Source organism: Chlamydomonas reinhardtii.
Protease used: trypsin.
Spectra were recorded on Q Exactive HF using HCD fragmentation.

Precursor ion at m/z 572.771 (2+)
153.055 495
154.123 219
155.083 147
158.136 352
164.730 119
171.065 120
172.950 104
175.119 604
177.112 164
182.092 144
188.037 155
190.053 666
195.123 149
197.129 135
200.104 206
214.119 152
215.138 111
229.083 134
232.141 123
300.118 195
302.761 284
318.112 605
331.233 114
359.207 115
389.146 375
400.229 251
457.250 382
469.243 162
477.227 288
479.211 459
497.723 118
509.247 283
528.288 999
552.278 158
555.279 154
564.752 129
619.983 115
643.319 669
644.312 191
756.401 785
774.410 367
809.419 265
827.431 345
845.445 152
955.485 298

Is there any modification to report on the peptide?
Yes, record acetylation on the N-terminus and oxidation on M1.

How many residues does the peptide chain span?
Number of residues: 11.

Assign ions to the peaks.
{"internal-GP": 155.083, "y(1)": 175.119, "b(1)": 190.053, "internal-QA": 200.104, "y(2)": 232.141, "b(2)": 318.112, "b(3)": 389.146, "y(4)": 400.229, "y(5)": 457.250, "y(10)-H2O 2+": 469.243, "y(6)": 528.288, "y(7)": 643.319, "y(8)": 756.401, "y(9)-H2O": 809.419, "y(9)": 827.431, "y(10)": 955.485}

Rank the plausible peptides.
1) [Acetyl]-M[Oxidation]QALDAGPAGR [0.99]

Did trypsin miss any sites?
There are none.

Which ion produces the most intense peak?
That's y(6) at m/z 528.288, in other words the last 6 residues (AGPAGR), charge 1+.

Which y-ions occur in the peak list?
y1, y2, y4, y5, y6, y7, y8, y9 and y10.